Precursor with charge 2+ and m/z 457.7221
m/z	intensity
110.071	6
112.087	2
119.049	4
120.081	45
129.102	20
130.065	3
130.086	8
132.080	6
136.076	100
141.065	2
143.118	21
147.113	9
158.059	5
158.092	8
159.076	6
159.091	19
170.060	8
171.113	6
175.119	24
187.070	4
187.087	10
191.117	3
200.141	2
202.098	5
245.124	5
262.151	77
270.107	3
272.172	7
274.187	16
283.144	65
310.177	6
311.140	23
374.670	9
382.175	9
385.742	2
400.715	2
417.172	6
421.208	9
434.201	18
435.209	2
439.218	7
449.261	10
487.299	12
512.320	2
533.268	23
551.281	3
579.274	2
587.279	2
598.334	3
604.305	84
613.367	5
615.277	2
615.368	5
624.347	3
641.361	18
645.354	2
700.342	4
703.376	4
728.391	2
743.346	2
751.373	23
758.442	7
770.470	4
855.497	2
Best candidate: YFAVGDSR (99%)
Monoisotopic mass: 913.4294 Da | Precursor error: +0.3 ppm | Share of listed intensity explained: 66% | Bond coverage: 6 of 7 | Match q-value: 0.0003 | Observed mass: 913.430 Da | Order not shown by the fragments: G5-D6
What each peak is: 112.09 R-NH3 immonium; 120.08 F immonium; 136.08 Y immonium; 143.12 internal AV-CO; 158.09 y_1-NH3+; 171.11 internal AV; 175.12 y_1+; 245.12 y_2-NH3+; 262.15 y_2+; 283.14 a_2+; 311.14 b_2+; 382.18 b_3+; 417.17 y_4-NH3+; 434.20 y_4+; 533.27 y_5+; 587.28 y_6-NH3+; 604.31 y_6+; 751.37 y_7+

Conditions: Protease for the digest: trypsin. Source instrument: Q Exactive.